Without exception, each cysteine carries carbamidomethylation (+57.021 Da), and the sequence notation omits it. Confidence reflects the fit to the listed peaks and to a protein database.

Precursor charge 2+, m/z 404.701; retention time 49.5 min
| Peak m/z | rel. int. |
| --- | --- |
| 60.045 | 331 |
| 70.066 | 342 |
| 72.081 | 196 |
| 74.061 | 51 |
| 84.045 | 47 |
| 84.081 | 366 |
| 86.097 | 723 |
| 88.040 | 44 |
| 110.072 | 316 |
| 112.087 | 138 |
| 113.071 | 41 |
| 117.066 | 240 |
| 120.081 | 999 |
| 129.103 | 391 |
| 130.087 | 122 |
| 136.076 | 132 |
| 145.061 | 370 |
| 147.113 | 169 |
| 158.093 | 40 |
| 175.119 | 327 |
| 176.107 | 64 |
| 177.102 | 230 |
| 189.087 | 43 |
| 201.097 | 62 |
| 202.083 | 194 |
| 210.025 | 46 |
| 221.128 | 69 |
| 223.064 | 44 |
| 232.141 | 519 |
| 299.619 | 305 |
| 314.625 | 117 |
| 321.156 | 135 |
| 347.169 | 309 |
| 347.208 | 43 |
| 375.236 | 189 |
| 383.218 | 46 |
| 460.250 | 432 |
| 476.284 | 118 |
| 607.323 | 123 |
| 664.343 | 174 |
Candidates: {"SGGFIDGR": "99%"}
Chemical formula: C34H53N11O12 | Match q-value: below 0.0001 | Species: Drosophila melanogaster
Marked peaks: 120.08 = Imm-F, 86.10 = Imm-L/I, 232.14 = y2, 460.25 = y4, 145.06 = b2, 60.05 = a1, 175.12 = y1, 347.17 = y3, 117.07 = a2, 202.08 = b3, 664.34 = y6, 112.09 = Imm-R-17, 607.32 = y5, 88.04 = Imm-D, 158.09 = y1-17

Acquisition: The sample was taken from Drosophila melanogaster. Sample conditions: material: whole larvae lysate; extract: anti-Myc immunoprecipitation. Proteins were cut into peptides with trypsin. Mass spectrometer: Q Exactive.